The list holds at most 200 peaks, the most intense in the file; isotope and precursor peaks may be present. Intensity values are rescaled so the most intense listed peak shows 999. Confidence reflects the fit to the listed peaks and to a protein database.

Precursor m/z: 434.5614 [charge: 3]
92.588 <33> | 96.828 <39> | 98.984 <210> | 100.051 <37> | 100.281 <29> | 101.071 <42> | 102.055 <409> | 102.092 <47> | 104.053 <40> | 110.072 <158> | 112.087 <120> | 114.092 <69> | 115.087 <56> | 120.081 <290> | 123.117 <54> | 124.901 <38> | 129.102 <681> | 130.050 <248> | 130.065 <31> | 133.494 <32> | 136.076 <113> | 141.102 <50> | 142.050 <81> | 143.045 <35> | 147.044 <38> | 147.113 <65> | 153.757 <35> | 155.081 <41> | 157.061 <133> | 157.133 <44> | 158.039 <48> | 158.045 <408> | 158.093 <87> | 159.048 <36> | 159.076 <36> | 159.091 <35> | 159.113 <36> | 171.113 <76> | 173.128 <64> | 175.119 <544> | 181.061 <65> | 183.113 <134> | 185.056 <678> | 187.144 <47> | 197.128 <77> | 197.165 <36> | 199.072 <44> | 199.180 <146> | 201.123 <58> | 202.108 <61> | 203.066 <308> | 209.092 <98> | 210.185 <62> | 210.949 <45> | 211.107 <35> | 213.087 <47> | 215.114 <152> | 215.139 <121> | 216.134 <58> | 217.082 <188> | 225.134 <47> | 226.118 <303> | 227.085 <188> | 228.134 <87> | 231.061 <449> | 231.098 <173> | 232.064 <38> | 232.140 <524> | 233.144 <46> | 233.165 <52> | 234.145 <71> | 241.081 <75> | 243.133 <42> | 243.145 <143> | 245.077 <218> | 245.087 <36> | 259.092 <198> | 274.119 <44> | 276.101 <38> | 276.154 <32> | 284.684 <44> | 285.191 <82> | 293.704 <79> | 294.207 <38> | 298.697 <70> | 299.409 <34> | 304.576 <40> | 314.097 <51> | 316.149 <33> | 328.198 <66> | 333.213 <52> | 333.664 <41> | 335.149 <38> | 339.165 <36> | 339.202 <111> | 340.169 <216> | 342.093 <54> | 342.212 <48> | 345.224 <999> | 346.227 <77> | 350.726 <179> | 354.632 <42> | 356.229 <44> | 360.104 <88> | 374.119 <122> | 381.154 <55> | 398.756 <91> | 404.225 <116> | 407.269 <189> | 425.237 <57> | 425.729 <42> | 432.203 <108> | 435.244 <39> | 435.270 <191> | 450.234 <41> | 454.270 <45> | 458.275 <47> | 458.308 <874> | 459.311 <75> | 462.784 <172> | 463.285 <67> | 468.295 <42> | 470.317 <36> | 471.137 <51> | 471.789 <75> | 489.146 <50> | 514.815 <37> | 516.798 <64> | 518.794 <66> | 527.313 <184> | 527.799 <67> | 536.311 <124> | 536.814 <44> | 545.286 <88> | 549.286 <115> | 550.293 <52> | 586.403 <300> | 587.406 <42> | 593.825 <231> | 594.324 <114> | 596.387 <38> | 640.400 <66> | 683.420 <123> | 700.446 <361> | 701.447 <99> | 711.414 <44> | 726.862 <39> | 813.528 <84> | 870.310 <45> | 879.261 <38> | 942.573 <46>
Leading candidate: N(deam)DEELNKLLGR (99%)
Chemical formula: C54H92N16O21
Monoisotopic mass: 1300.6623 Da
Precursor mass error: +0.1 ppm
Explained intensity: 52%
Backbone bonds with an ion: 10 of 10
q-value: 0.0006
Matched peaks:
175.119 y1
232.140 y2
345.224 y3
458.308 y4
586.403 y5
293.704 y5++
700.446 y6
350.726 y6++
813.528 y7
407.269 y7++
942.573 y8
471.789 y8++
536.311 y9++
593.825 y10++
231.061 b2
360.104 b3
489.146 b4
158.093 y1-NH3
215.114 y2-NH3
328.198 y3-NH3
285.191 y5-NH3++
683.420 y6-NH3
342.212 y6-NH3++
398.756 y7-NH3++
462.784 y8-H2O++
527.799 y9-NH3++
342.093 b3-H2O
471.137 b4-H2O
203.066 a2
171.113 internal-LG
215.139 internal-EL-CO
217.082 internal-DE-CO
228.134 internal-LN
231.098 internal-EE-CO
241.081 internal-EE-H2O
243.133 internal-EL
243.145 internal-NK
245.077 internal-DE
259.092 internal-EE
356.229 internal-LNK
374.119 internal-DEE
102.055 imm E
112.087 imm R-NH3
232.064 b2 isotope
233.144 y2 isotope
294.207 y5++ isotope
346.227 y3 isotope
459.311 y4 isotope
463.285 y8-H2O++ isotope
536.814 y9++ isotope
587.406 y5 isotope
594.324 y10++ isotope
701.447 y6 isotope

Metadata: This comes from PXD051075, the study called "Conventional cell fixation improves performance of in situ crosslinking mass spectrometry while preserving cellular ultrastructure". Organisms in this study: Escherichia coli and Homo sapiens. The sample: strain: A549; material: cells; treatment: 4% formaldehyde fixation + 0.1% Triton X-100 permeabilization; dose: 1 mM labeling reagent; time: 30 min labeling; medium: Ham's F-12K with 10% FBS. The digest was prepared with trypsin. Fragmentation: HCD; instrument: Orbitrap Eclipse.